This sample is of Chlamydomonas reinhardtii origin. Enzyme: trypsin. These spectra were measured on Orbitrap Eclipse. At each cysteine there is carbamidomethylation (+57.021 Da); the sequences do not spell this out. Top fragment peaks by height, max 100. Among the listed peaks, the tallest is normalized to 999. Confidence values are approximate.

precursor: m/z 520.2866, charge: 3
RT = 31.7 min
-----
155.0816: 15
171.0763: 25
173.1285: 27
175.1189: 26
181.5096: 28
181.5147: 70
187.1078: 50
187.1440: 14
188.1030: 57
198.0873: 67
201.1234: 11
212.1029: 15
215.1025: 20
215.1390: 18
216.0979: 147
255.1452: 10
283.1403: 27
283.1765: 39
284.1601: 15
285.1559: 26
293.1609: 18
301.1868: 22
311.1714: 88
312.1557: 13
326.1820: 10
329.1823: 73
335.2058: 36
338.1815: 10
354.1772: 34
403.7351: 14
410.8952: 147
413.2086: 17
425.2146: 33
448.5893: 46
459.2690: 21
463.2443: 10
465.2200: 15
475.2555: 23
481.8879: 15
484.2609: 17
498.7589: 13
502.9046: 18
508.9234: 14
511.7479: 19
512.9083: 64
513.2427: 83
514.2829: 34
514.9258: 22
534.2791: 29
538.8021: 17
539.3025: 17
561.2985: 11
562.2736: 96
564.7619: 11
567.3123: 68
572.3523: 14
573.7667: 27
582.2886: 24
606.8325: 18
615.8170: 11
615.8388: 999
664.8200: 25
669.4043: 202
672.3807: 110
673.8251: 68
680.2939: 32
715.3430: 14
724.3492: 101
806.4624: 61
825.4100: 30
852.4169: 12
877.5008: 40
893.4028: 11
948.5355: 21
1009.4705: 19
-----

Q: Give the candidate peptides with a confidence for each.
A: NTLPGGAAAHPGGAIVR, 0.99

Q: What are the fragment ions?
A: internal PG 155.0816, y1 175.1189, internal TL-CO 187.1440, a2 188.1030, b2-H2O 198.0873, internal PGG 212.1029, internal TL 215.1390, b2 216.0979, internal PGGA 283.1403, a3 301.1868, b3-H2O 311.1714, b3-NH3 312.1557, b3 329.1823, y7++ 335.2058, internal PGGAA 354.1772, y8++ 403.7351, y14+++ 410.8952, internal PGGAAA 425.2146, y15+++ 448.5893, parent-H2O+++ 514.2829, y12++ 538.8021, y12++ 13C 539.3025, y13++ 567.3123, y6 572.3523, y14++ 615.8388, y7 669.4043, y15++ 672.3807, y8 806.4624, y9 877.5008, y10 948.5355